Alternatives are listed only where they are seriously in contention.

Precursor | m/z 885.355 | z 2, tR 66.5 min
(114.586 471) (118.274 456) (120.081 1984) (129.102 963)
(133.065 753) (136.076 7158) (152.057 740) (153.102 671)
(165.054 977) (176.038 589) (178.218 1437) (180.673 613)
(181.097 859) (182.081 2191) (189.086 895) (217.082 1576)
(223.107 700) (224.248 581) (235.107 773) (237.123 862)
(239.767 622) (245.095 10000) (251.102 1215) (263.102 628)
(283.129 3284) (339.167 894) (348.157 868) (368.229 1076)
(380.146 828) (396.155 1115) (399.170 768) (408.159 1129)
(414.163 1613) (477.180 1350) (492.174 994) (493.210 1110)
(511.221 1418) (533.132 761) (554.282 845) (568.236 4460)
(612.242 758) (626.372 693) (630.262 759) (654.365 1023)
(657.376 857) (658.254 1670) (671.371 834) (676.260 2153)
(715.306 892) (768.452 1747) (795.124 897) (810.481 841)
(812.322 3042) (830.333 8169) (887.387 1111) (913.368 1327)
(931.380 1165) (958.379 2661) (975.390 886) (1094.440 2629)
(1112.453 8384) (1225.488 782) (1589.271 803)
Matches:
1) YSYPM[Oxidation]PGPSGGDFDTY (0.99)
PTMs: oxidation on M5 | Elemental formula: C80H104N16O28S | Theoretical neutral mass: 1768.6927 Da | Share of listed intensity explained: 58% | Bonds covered: 8 of 15 | Protein match: Mucin-5B (MUC5B, Q9HC84) | Organism: Homo sapiens | Precursor neutral mass: 1768.695 Da | Residues the ladder does not order: Y1-S2, P6-G7, P8-D12, F13-D14
Peak identities:
  245.095 internal-PM[Oxidation]
  1112.453 y11
  136.076 imm. Y
  283.129 y2
  812.322 b7
  958.379 y9
  1094.440 y11-H2O
  182.081 y1
  120.081 imm. F
  658.254 b5
  414.163 b3
  217.082 internal-DT
  511.221 b4
  251.102 b2
  408.159 internal-YPM[Oxidation]
  396.155 b3-H2O
  493.210 b4-H2O
  189.086 internal-DT-CO
  339.167 internal-PGPS
  348.157 internal-SYP
  380.146 y3-H2O
  1225.488 b12
  235.107 internal-DF-CO
  399.170 internal-PM[Oxidation]PG
  630.262 a5
  223.107 a2
  263.102 internal-DF

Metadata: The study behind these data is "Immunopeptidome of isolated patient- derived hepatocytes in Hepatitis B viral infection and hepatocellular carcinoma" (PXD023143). The sample was sourced from Homo sapiens. Sample details: extract: HLA-I bound peptides (immunoprecipitation). Peptides analyzed as is, no protease digest. Precursors were fragmented using HCD; instrument: Orbitrap Fusion Lumos.